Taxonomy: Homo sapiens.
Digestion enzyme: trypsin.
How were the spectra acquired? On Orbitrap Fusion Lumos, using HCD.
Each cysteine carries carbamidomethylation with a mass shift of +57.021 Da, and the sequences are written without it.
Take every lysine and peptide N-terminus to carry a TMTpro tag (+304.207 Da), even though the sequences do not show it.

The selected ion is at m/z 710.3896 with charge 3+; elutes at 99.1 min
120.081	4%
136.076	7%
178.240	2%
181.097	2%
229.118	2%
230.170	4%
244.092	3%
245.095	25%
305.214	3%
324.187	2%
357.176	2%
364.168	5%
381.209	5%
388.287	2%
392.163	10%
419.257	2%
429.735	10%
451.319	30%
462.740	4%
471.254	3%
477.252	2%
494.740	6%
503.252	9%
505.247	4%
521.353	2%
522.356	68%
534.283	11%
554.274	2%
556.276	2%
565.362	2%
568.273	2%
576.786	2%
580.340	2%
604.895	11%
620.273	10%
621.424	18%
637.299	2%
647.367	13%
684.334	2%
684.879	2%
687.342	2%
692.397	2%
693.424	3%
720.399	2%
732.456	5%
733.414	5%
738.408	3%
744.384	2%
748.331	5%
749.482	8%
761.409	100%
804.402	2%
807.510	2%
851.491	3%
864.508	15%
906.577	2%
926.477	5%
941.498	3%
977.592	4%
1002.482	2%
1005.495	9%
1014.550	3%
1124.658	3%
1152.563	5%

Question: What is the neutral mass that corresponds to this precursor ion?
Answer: 2128.147 Da [(m/z − 1.00728) × 3].

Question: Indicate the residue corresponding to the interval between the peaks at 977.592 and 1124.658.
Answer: It works out to 147.066, which fits phenylalanine (F) (residue mass 147.068).

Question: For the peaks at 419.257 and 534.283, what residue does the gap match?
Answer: Subtraction gives 115.026, which matches the residue mass of aspartate (D) (115.027).

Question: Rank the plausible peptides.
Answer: NDLNPM(ox)FLDQVAK - 99%

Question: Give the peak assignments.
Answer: 451.319 = y(1), 522.356 = y(2), 621.424 = y(3), 749.482 = y(4), 864.508 = y(5), 977.592 = y(6), 1124.658 = y(7), 684.879 = y(9) 2+, 419.257 = b(1), 534.283 = b(2), 647.367 = b(3), 761.409 = b(4), 1005.495 = b(6), 1152.563 = b(7), 732.456 = y(4)-NH3, 744.384 = b(4)-NH3, 941.498 = b(6)-CH4SO, 733.414 = a(4), 229.118 = int. DL, 244.092 = int. DQ, 245.095 = int. PM(ox), 357.176 = int. LDQ, 392.163 = int. PM(ox)F, 505.247 = int. PM(ox)FL, 620.273 = int. PM(ox)FLD, 748.331 = int. PM(ox)FLDQ, 120.081 = imm(F), 305.214 = intact tag

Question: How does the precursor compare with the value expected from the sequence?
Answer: The computed m/z is 710.3901; the error is therefore -0.7 ppm.

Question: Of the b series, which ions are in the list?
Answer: b1, b2, b3, b4, b6 and b7.

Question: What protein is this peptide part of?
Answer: Phospholipase A-2-activating protein (PLAA, Q9Y263), residues 437 to 449.